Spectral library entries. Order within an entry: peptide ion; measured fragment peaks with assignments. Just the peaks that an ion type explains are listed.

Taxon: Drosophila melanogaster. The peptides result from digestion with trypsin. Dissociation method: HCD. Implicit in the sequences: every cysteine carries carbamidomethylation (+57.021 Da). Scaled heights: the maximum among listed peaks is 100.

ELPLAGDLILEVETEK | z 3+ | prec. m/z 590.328
129.103	86	y1-H2O+
147.113	21	y1+
215.140	100	a2+
243.135	36	b2+
258.146	23	y2-H2O+
282.183	24	int PLA
377.203	38	y3+
454.231	70	int PLAGD
506.249	19	y4+
567.315	33	int PLAGDL
605.318	56	y5+
696.359	28	b7+
734.360	90	y6+
847.445	99	y7+
Probability: 99%

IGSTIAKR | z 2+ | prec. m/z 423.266
143.119	15	a2+
171.077	5	int ST-H2O
171.114	27	b2+
175.120	24	y1+
189.088	6	int ST
200.139	4	int AK
240.135	6	b3-H2O+
258.146	4	b3+
303.215	4	y2+
338.213	7	y6++
357.717	4	y7-H2O++
366.724	12	y7++
374.252	26	y3+
487.338	22	y4+
588.384	16	y5+
675.419	35	y6+
714.430	9	y7-H2O+
732.441	100	y7+
Probability: 99%

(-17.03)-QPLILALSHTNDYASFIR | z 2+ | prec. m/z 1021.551
110.072	19	imm H
120.081	51	imm F
136.076	30	imm Y
175.120	48	y1+
183.150	21	int PL-CO
211.145	29	int PL
294.182	32	a3+
407.267	88	a4+
435.262	94	b4+
548.347	100	b5+
619.387	56	b6+
756.406	42	y6+
985.477	25	y8+
1086.526	33	y9+
1223.583	53	y10+
1310.621	99	y11+
1423.698	44	y12+
1494.729	51	y13+
1607.823	17	b15+
Probability: 90%

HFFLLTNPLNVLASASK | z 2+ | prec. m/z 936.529
110.072	50	imm H
120.081	8	imm F
129.103	11	y1-H2O+
147.114	8	y1+
234.146	14	y2+
257.141	57	a2+
267.151	3	int FF-CO
285.136	100	b2+
295.145	7	int FF
305.183	7	y3+
325.188	10	int NPL
392.216	18	y4+
408.230	7	int FFL
414.194	47	b3-H2O+
424.256	6	int PLNV
432.205	38	b3+
439.232	3	int NPLN
463.253	19	y5+
517.294	12	a4+
521.312	3	int FFLL
537.341	4	int PLNVL
545.289	41	b4+
576.338	20	y6+
599.328	4	b10++
608.380	3	int PLNVLA
630.380	9	a5+
648.860	5	b11++
658.373	23	b5+
675.407	12	y7+
741.413	8	b6-H2O+
759.422	9	b6+
789.450	14	y8+
845.469	3	a7+
855.458	10	b7-H2O+
873.467	22	b7+
927.517	4	precursor-H2O++
999.588	49	y10+
1083.604	3	b9+
1096.603	3	y11-NH3+
1113.629	23	y11+
1179.641	3	b10-H2O+
1197.642	7	b10+
1214.679	38	y12+
1296.717	9	b11+
1309.756	3	y13-H2O+
1327.765	26	y13+
1409.792	3	b12+
1440.848	17	y14+
1587.920	24	y15+
1734.982	5	y16+
Probability: 99%